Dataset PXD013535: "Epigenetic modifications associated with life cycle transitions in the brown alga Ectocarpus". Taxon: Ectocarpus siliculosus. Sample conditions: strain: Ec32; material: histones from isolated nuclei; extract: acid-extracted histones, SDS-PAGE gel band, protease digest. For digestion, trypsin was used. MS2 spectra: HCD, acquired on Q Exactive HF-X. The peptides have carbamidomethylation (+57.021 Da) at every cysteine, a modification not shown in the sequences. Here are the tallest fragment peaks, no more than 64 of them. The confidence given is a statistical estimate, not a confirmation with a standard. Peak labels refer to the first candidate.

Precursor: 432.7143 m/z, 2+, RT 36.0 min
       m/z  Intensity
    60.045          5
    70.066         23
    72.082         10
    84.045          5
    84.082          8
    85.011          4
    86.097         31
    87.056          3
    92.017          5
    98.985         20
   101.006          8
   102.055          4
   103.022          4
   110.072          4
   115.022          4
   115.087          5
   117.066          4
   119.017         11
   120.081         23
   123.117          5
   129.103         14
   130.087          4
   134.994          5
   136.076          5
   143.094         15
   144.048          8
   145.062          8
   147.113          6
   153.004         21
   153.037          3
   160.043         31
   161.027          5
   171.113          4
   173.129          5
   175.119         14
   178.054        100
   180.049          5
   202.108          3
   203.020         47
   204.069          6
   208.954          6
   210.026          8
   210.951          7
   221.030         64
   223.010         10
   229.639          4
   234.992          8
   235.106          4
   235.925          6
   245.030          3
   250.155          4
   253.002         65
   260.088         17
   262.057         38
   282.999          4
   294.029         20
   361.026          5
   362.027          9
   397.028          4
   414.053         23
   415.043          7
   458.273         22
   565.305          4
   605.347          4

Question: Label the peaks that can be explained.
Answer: 175.119 y1 | 458.273 y4 | 229.639 y4^2 | 605.347 y5 | 145.062 b2 | 260.088 b3 | 60.045 a1 | 117.066 a2 | 70.066 imm. P | 72.082 imm. V | 120.081 imm. F

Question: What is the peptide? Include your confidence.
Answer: SGDFPSVR (probable, 95%)

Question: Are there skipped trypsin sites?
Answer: None present.

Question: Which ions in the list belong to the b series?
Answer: b2 and b3.

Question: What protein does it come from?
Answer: Uncharacterized protein (Esi_0237_0023, D7FSP0), residues 295 to 302.